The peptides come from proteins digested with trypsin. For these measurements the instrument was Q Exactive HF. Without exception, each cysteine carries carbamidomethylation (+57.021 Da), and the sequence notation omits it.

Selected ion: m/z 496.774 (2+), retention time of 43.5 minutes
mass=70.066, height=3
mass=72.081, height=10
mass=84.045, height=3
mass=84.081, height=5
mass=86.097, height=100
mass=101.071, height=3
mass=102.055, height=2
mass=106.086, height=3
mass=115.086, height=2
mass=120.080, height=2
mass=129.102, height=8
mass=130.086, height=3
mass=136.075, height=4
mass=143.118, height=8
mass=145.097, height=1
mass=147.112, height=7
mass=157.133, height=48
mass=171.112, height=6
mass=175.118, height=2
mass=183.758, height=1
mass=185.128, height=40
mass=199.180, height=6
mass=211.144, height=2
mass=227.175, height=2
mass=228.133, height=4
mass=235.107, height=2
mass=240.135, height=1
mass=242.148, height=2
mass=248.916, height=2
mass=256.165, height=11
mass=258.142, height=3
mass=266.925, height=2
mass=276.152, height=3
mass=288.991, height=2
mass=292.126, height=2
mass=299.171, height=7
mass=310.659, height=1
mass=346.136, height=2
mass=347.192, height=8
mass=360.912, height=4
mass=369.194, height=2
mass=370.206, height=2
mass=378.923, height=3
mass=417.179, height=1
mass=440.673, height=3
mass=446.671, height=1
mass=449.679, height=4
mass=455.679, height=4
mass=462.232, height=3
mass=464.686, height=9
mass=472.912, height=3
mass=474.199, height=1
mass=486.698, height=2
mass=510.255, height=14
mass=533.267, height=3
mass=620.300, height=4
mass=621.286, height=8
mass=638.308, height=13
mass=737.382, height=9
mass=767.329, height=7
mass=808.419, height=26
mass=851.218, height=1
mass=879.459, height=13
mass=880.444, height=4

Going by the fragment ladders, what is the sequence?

In neutral form, the 2+ precursor at m/z 496.774 has a mass of 991.533 Da.

y ladder from the C-terminus, baseline water + proton = 19.018:
y1 147.112: +128.094 = K
y2 276.152: +129.040 = E
y3 347.192: +71.040 = A
y4 510.255: +163.063 = Y
y5 638.308: +128.053 = Q
y6 737.382: +99.074 = V
y7 808.419: +71.037 = A
y8 879.459: +71.040 = A
Step from the last y ion to MH+: 113.08 = L/I

Here is the b series, read from the N-terminus and starting from a proton (1.007):
b2 185.128: +184.121 = perhaps A + L/I (order unknown)
b3 256.165: +71.037 = A

Record: peptide LAAVQYAEK, matched; mass 991.534 Da, calculated. The mass differences alone cannot distinguish L from I.

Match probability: 99%
Fragment matches: 147.112 is y1 | 276.152 is y2 | 347.192 is y3 | 510.255 is y4 | 638.308 is y5 | 737.382 is y6 | 369.194 is y6++ | 808.419 is y7 | 879.459 is y8 | 185.128 is b2 | 256.165 is b3 | 129.102 is y1-H2O | 130.086 is y1-NH3 | 258.142 is y2-H2O | 620.300 is y5-H2O | 621.286 is y5-NH3 | 310.659 is y5-H2O++ | 157.133 is a2 | 143.118 is internal AV-CO | 171.112 is internal AV | 228.133 is internal VQ | 235.107 is internal YA | 242.148 is internal AAV | 292.126 is internal QY | 299.171 is internal AVQ | 370.206 is internal AAVQ | 462.232 is internal AVQY | 72.081 is Imm-V | 84.045 is Imm-E-H2O | 84.081 is Imm-K-NH3 | 86.097 is Imm-L/I | 101.071 is Imm-Q | 102.055 is Imm-E | 136.075 is Imm-Y